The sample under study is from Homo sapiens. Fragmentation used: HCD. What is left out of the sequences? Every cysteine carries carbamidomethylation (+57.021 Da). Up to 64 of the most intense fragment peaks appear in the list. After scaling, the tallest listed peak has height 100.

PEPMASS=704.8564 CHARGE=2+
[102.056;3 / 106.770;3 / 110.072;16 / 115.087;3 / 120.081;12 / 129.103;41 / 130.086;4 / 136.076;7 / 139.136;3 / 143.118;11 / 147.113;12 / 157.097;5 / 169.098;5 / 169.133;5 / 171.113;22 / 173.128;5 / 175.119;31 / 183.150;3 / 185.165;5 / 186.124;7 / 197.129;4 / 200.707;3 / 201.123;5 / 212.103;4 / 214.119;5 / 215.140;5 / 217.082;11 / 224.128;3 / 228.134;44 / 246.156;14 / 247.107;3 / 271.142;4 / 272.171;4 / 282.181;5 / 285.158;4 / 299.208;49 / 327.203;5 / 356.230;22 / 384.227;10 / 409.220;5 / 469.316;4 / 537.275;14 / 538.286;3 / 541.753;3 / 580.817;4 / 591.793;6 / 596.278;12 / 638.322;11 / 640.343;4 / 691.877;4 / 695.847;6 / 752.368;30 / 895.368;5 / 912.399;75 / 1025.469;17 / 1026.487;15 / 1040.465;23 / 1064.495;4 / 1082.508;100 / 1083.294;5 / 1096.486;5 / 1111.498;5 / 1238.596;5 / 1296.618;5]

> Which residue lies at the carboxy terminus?
R, that is, arginine.

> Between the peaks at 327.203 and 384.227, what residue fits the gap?
Measured gap 57.024 versus residue mass 57.021: a match to glycine (G).

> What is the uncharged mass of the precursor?
With 1.00728 as the proton mass, (m/z − 1.00728) × 2 = 1407.698 Da.

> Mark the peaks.
129.103: internal GV-CO | 136.076: imm Y | 143.118: a2 | 157.097: internal GV | 171.113: b2 | 175.119: y1 | 214.119: internal GGV | 228.134: b3 | 246.156: y2 | 271.142: internal GGVG | 299.208: a4 | 327.203: b4 | 356.230: a5 | 384.227: b5 | 409.220: y3 | 537.275: y4 | 541.753: y9²⁺ | 638.322: y5 | 695.847: parent-H2O²⁺ | 752.368: y6 | 895.368: y7-NH3 | 912.399: y7 | 1064.495: y9-H2O | 1082.508: y9 | 1238.596: y11

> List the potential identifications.
1. LGGVGLCNTQYAR: confident, 99%

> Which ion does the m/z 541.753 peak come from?
mz=541.753; ion=y9²⁺; description=the last 9 residues (GLCNTQYAR), charge 2+